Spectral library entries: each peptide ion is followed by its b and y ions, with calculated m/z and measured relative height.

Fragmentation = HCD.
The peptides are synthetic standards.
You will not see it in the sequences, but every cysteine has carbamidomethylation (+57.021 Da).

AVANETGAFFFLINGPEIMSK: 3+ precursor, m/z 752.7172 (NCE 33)
147.1128  10 = y1+; 171.1128  25 = b2+; 234.1448  28 = y2+; 242.1499  5 = b3+;
352.6860  5 = y6++; 356.1928  3 = b4+; 365.1853  39 = y3+; 381.1967  1 = y7++;
438.2182  1 = y8++; 478.2694  21 = y4+; 485.2354  6 = b5+; 494.7602  1 = y9++;
586.2831  3 = b6+; 607.3120  8 = y5+; 643.3046  5 = b7+; 698.3707  1 = y12++;
704.3647  31 = y6+; 714.3417  16 = b8+; 761.3862  70 = y7+; 861.4101  29 = b9+;
875.4291  100 = y8+; 988.5132  53 = y9+; 1008.4785  27 = b10+; 1101.5973  22 = y10+;
1155.5470  14 = b11+; 1248.6656  11 = y11+; 1268.6310  3 = b12+; 1395.7341  4 = y12+;
1542.8025  2 = y13+

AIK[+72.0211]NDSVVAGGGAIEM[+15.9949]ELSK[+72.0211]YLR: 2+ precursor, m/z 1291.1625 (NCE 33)
175.1190  65 = y1+; 185.1284  12 = b2+; 288.2030  46 = y2+; 385.2445  82 = b3+;
451.2664  50 = y3+; 499.2875  14 = b4+; 614.3144  30 = b5+; 651.3824  32 = y4+;
701.3464  15 = b6+; 738.4145  59 = y5+; 749.3845  18 = y12++; 800.4149  15 = b7+;
851.4985  34 = y6+; 980.5411  23 = y7+; 1127.5765  29 = y8+; 1212.6219  8 = b13+;
1256.6191  29 = y9+; 1369.7031  17 = y10+; 1497.7617  14 = y12+; 1554.7832  26 = y13+;
1611.8047  95 = y14+; 1682.8418  100 = y15+; 1781.9102  49 = y16+

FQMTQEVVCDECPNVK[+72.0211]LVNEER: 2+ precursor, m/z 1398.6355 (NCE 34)
175.1190  38 = y1+; 276.1343  100 = b2+; 304.1616  37 = y2+; 407.1747  15 = b3+;
433.2041  18 = y3+; 508.2224  11 = b4+; 547.2471  77 = y4+; 646.3155  57 = y5+;
759.3995  54 = y6+; 765.3236  22 = b6+; 864.3920  15 = b7+; 959.5156  59 = y7+;
1269.6797  90 = y10+

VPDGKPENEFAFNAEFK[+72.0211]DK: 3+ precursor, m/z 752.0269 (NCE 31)
147.1128  66 = y1+; 197.1284  28 = b2+; 312.1554  20 = b3+; 362.1872  6 = b7++;
462.2558  40 = y3+; 483.7300  6 = b9++; 497.2718  16 = b5+; 557.2642  17 = b10++;
592.7828  17 = b11++; 609.3243  79 = y4+; 666.3170  11 = b12++; 723.3672  22 = b7+;
738.3668  56 = y5+; 766.3568  9 = y12++; 809.4039  100 = y6+; 823.3783  18 = b15++;
830.8781  4 = y13++; 879.4045  14 = y14++; 923.4469  89 = y7+; 966.4527  21 = b9+;
1029.4762  14 = y17++; 1054.4840  7 = b18++; 1070.5153  61 = y8+; 1078.0026  17 = y18++;
1113.5211  10 = b10+; 1141.5524  30 = y9+; 1184.5582  32 = b11+; 1288.6208  15 = y10+;
1417.6635  5 = y11+; 1445.6696  2 = b13+; 1757.8018  8 = y14+

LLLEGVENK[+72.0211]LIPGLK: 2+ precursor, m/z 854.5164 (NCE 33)
147.1128  8 = y1+; 227.1754  32 = b2+; 260.1969  6 = y2+; 317.2183  6 = y3+;
340.2595  5 = b3+; 414.2711  100 = y4+; 469.3021  2 = b4+; 526.3235  1 = b5+;
527.3552  12 = y5+; 625.3920  1 = b6+; 640.4392  5 = y6+; 754.4345  1 = b7+;
840.5553  2 = y7+; 868.4775  1 = b8+; 954.5983  6 = y8+; 1068.5935  6 = b9+;
1083.6409  9 = y9+; 1181.6776  1 = b10+; 1182.7092  3 = y10+; 1239.7307  13 = y11+;
1368.7733  6 = y12+; 1481.8574  4 = y13+

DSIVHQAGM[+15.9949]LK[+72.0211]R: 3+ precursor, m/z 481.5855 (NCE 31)
175.1190  100 = y1+; 203.0663  12 = b2+; 244.6632  2 = y3++; 316.1503  4 = b3+;
318.1809  2 = y4++; 375.2350  9 = y2+; 446.2395  12 = y7++; 478.2187  23 = b9++;
488.3191  15 = y3+; 514.7689  35 = y8++; 552.2776  3 = b5+; 564.3032  31 = y9++;
620.8452  4 = y10++; 634.8188  7 = b11++; 635.3545  13 = y4+; 664.3612  8 = y11++;
680.3362  5 = b6+; 692.3760  14 = y5+; 763.4131  12 = y6+; 808.3948  3 = b8+;
891.4717  11 = y7+; 955.4302  5 = b9+; 1028.5305  6 = y8+

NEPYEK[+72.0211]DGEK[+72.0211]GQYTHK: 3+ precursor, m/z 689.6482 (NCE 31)
147.1128  72 = y1+; 193.1133  2 = y3++; 244.0928  100 = b2+; 274.6450  2 = y4++;
284.1717  37 = y2+; 341.1456  13 = b3+; 367.1850  14 = y6++; 385.2194  65 = y3+;
467.2431  32 = y7++; 531.7643  2 = y8++; 548.2827  31 = y4+; 560.2751  22 = y9++;
617.7886  13 = y10++; 676.3413  26 = y5+; 717.8466  16 = y11++; 733.3628  79 = y6+;
782.3679  21 = y12++; 833.3676  5 = b6+; 863.8996  12 = y13++; 892.3865  1 = b14++;
912.4260  82 = y14++; 933.4789  41 = y7+; 948.3945  2 = b7+; 1062.5215  7 = y8+;
1119.5430  23 = y9+; 1234.5698  41 = y10+; 1434.6859  17 = y11+; 1563.7285  5 = y12+

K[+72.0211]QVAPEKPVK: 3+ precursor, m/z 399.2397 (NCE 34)
147.1128  93 = y1+; 236.1681  2 = y4++; 246.1812  18 = y2+; 329.1819  100 = b2+;
343.2340  95 = y3+; 349.2158  55 = y6++; 384.7343  7 = y7++; 428.2504  85 = b3+;
471.3289  28 = y4+; 499.2875  29 = b4+; 600.3715  20 = y5+; 697.4243  52 = y6+;
768.4614  13 = y7+

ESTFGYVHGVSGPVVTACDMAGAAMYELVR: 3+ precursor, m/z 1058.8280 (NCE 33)
175.1190  57 = y1+; 274.1874  6 = y2+; 387.2714  13 = y3+; 516.3140  9 = y4+;
679.3774  23 = y5+; 810.4178  26 = y6+; 881.4550  41 = y7+; 921.4101  10 = b8+;
952.4921  21 = y8+; 978.4316  11 = b9+; 1009.5135  100 = y9+; 1049.4919  9 = y20++;
1077.5000  13 = b10+; 1080.5507  52 = y10+; 1147.5144  7 = b23++; 1164.5320  9 = b11+;
1211.5912  23 = y11+; 1221.5535  13 = b12+; 1245.6006  45 = y24++; 1326.6180  24 = y12+;
1417.6747  17 = b14+; 1486.6487  20 = y13+; 1516.7430  24 = b15+; 1557.6858  11 = y14+;
1658.7335  12 = y15+

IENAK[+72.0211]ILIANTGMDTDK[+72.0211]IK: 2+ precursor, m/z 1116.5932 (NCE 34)
147.1128  20 = y1+; 243.1339  51 = b2+; 260.1969  10 = y2+; 357.1768  56 = b3+;
428.2140  48 = b4+; 460.3130  58 = y3+; 575.3399  20 = y4+; 628.3301  72 = b5+;
676.3876  59 = y5+; 741.4141  29 = b6+; 791.4146  32 = y6+; 854.4982  14 = b7+;
922.4550  8 = y7+; 979.4765  48 = y8+; 1080.5242  31 = y9+; 1194.5671  43 = y10+;
1265.6042  100 = y11+; 1378.6882  45 = y12+; 1491.7723  44 = y13+; 1604.8564  24 = y14+

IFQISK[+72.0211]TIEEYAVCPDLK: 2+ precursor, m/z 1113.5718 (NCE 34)
147.1128  20 = y1+; 260.1969  42 = y2+; 261.1598  42 = b2+; 375.2238  13 = y3+;
389.2183  76 = b3+; 472.2766  100 = y4+; 502.3024  10 = b4+